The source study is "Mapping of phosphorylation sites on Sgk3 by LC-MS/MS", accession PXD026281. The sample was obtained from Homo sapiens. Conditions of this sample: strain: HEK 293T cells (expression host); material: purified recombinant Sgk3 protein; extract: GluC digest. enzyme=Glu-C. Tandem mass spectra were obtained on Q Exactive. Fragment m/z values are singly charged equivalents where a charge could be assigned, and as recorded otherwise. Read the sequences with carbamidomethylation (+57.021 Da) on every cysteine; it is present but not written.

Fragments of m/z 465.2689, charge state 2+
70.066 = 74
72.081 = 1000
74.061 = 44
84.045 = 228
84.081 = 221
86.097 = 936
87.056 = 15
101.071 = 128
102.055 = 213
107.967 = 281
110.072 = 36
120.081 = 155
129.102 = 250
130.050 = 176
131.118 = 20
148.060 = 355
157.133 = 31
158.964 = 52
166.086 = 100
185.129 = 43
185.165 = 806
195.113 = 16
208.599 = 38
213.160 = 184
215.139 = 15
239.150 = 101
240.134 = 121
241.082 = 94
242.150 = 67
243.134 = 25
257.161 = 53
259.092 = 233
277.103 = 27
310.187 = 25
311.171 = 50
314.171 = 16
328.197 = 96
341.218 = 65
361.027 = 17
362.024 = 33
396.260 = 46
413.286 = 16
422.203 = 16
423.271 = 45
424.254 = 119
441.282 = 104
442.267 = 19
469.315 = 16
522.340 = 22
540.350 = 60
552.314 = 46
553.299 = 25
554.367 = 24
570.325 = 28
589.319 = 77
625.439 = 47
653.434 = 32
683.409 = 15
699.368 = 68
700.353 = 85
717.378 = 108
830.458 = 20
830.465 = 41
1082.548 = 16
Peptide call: VLQKAIEE, fairly confident; alternatively VLQKALEE, doubtful
The sequence fits with Ile and with Leu.
Modified residues: none
Formula: C41H72N10O14
Calculated monoisotopic mass: 928.5229 Da
Mass error: +0.3 ppm
Ions assigned, assuming the first:
m/z 148.060: y1+
m/z 277.103: y2+
m/z 589.319: y5+
m/z 717.378: y6+
m/z 830.458: y7+
m/z 213.160: b2+
m/z 341.218: b3+
m/z 469.315: b4+
m/z 540.350: b5+
m/z 653.434: b6+
m/z 130.050: y1-H2O+
m/z 259.092: y2-H2O+
m/z 699.368: y6-H2O+
m/z 700.353: y6-NH3+
m/z 522.340: b5-H2O+
m/z 185.165: a2+
m/z 625.439: a6+
m/z 157.133: internal AI-CO
m/z 185.129: internal AI
m/z 215.139: internal IE-CO
m/z 242.150: internal LQ
m/z 243.134: internal IE
m/z 257.161: internal QK
m/z 314.171: internal AIE
m/z 328.197: internal QKA
m/z 441.282: internal LQKA
m/z 442.267: internal KAIE
m/z 72.081: V immonium
m/z 84.045: E-H2O immonium
m/z 84.081: K-NH3 immonium
m/z 86.097: L/I immonium
m/z 101.071: Q immonium
m/z 102.055: E immonium